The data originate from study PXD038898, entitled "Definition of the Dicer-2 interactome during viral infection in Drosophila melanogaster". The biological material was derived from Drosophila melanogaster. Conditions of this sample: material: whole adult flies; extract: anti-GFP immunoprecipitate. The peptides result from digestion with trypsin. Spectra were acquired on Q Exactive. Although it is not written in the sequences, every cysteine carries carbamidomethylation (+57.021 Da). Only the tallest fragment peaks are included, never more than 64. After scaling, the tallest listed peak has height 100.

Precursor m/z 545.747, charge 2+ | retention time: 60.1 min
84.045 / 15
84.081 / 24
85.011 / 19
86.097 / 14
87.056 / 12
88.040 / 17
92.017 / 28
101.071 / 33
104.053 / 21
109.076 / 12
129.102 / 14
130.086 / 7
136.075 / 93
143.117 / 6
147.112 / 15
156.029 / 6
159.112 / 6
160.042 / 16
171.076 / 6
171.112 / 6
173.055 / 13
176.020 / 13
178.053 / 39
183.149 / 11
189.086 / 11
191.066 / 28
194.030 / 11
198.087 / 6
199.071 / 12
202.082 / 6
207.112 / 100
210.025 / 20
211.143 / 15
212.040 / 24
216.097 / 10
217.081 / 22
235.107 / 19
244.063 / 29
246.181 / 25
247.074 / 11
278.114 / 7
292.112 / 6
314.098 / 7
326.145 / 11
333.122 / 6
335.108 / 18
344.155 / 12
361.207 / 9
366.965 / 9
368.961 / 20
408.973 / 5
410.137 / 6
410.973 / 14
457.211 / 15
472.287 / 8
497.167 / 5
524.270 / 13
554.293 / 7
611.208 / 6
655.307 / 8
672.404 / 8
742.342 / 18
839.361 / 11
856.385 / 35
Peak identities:
- 147.11: y1 +K
- 246.18: y2 +V
- 361.21: y3 +D
- 524.27: y4 +Y
- 655.31: y5 +M
- 742.34: y6 +S
- 856.39: y7 +N
- 235.11: b2 +AY
- 129.10: y1-H2O
- 130.09: y1-NH3
- 839.36: y7-NH3
- 207.11: a2
- 333.12: int NSM
- 410.14: int MYD
- 497.17: int SMYD
- 84.08: immonium K-NH3
- 87.06: immonium N
- 88.04: immonium D
- 104.05: immonium M
- 136.08: immonium Y
Peptide: AYNSMYDVK
Certainty: 0.99
Molecular formula: C48H71N11O16S
Matched intensity: 43%
Bond coverage: 7 of 8
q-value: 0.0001
Protein: Pre-mRNA-splicing factor Slu7 (Slu7, Q9VAQ7)
Location: 541-549
Taxon: Drosophila melanogaster
Order not shown by the fragments: A1-Y2